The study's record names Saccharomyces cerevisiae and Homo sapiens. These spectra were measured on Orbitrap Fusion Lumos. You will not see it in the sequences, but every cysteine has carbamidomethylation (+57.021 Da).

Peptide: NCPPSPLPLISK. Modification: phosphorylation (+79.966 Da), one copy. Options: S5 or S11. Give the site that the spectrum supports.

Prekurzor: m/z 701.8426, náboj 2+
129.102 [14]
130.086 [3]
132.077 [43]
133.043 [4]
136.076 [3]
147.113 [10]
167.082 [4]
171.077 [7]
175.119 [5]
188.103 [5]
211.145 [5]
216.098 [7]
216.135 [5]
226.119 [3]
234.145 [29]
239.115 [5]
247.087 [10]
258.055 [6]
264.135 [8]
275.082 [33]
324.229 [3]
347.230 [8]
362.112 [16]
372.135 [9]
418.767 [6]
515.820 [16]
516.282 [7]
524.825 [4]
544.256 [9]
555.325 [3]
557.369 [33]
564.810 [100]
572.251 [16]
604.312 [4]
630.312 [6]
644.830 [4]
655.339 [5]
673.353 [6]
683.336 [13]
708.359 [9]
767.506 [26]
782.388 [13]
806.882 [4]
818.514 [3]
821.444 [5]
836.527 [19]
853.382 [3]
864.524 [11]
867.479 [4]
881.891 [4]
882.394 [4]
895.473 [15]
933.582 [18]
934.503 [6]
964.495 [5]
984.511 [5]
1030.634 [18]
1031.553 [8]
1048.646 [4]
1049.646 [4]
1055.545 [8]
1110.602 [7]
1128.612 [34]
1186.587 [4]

y2 at 234.145, y5 at 557.369 and y7 at 767.506 can be explained by S5 but not by S11. The modified residue is S5: NCPPS(ph)PLPLISK.

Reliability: secure, 99%
Peak labels: 129.102 = y1-H2O, 130.086 = y1-NH3, 133.043 = C(cam) immonium, 147.113 = y1, 211.145 = internal PL, 216.135 = y2-H2O, 234.145 = y2, 247.087 = a2, 258.055 = b2-NH3, 275.082 = b2, 324.229 = internal LPL, 347.230 = y3, 362.112 = internal PPS(ph), 372.135 = b3, 418.767 = y8-H3PO4++, 515.820 = y10-H3PO4++, 516.282 = y9++, 557.369 = y5, 564.810 = y10++, 572.251 = internal PPS(ph)PL, 644.830 = y11++, 767.506 = y7, 836.527 = y8-H3PO4, 933.582 = y9-H3PO4, 934.503 = y8, 1030.634 = y10-H3PO4, 1031.553 = y9, 1110.602 = y10-H2O, 1128.612 = y10